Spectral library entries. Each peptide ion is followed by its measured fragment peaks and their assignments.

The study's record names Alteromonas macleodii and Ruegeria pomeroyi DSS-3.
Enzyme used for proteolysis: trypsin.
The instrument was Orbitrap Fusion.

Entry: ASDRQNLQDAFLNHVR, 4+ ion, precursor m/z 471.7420
159.076 24 b2+
173.092 25
175.119 59 y1+
183.113 28
185.165 78
197.128 21
200.139 20
201.087 29
201.123 24
213.160 53
215.139 23
217.137 40
272.123 20
274.187 24 y2+
318.689 23
379.201 23
411.247 31 y3+
462.779 29
468.245 51
486.255 29 y8++
516.289 58
521.774 25
525.289 83 y4+
531.271 25
541.776 26 y9-NH3++
560.278 23
563.822 20
565.297 36
615.357 50
630.376 21
638.372 77 y5+
672.305 66 b6+
696.354 30
703.397 21
728.440 100
743.450 23
785.442 42 y6+
818.425 58
856.477 20 y7+
931.508 31
Conf.: confident, 99%